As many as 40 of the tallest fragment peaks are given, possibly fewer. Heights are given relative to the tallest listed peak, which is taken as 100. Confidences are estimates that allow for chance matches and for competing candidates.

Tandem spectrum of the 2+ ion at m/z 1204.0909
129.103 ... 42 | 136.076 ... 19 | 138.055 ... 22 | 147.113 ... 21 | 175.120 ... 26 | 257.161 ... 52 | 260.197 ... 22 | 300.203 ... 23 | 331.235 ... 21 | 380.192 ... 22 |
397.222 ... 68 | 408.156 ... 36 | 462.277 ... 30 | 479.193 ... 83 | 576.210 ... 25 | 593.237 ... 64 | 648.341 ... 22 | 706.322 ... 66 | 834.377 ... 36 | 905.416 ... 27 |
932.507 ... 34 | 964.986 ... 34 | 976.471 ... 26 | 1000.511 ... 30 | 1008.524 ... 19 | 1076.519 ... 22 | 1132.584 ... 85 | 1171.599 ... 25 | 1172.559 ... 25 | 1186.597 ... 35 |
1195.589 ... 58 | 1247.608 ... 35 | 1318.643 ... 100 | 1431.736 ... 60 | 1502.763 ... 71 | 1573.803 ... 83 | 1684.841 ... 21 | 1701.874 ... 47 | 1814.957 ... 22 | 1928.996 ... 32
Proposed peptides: {"KQC(+47.98)ANLQAAIADAEQRGEMALK": "85%"}
Modified residues: trioxidation on C3 | Chemical formula: C97H167N31O36S2 | Calculated monoisotopic mass: 2406.1631 Da | Precursor mass error: +1.7 ppm | Explained intensity: 79% | Backbone bonds with an ion: 17 of 21
Matched peaks:
129.103 ... 42 <y_1-18> | 136.076 ... 19 <n/a> | 138.055 ... 22 <n/a> | 147.113 ... 21 <y_1> | 175.120 ... 26 <n/a> | 257.161 ... 52 <b_2> | 260.197 ... 22 <y_2> | 300.203 ... 23 <n/a> | 331.235 ... 21 <y_3> | 380.192 ... 22 <n/a> |
397.222 ... 68 <n/a> | 408.156 ... 36 <b_3> | 462.277 ... 30 <y_4> | 479.193 ... 83 <b_4> | 576.210 ... 25 <b_5-17> | 593.237 ... 64 <b_5> | 648.341 ... 22 <y_6> | 706.322 ... 66 <b_6> | 834.377 ... 36 <b_7> | 905.416 ... 27 <b_8> |
932.507 ... 34 <y_8> | 964.986 ... 34 <y_18^2> | 976.471 ... 26 <n/a> | 1000.511 ... 30 <y_19^2> | 1008.524 ... 19 <n/a> | 1076.519 ... 22 <n/a> | 1132.584 ... 85 <y_10> | 1171.599 ... 25 <n/a> | 1172.559 ... 25 <n/a> | 1186.597 ... 35 <n/a> |
1195.589 ... 58 <precursor-17^2> | 1247.608 ... 35 <y_11> | 1318.643 ... 100 <y_12> | 1431.736 ... 60 <y_13> | 1502.763 ... 71 <y_14> | 1573.803 ... 83 <y_15> | 1684.841 ... 21 <y_16-17> | 1701.874 ... 47 <y_16> | 1814.957 ... 22 <y_17> | 1928.996 ... 32 <y_18>

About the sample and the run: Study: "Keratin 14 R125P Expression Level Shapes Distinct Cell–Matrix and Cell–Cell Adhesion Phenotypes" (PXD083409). The sample originates from Homo sapiens. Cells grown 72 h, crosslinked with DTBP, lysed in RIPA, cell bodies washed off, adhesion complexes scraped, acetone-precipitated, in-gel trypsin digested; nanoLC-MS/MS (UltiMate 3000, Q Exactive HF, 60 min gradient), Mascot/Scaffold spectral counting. Protease for the digest: trypsin. Instrument: Q Exactive HF.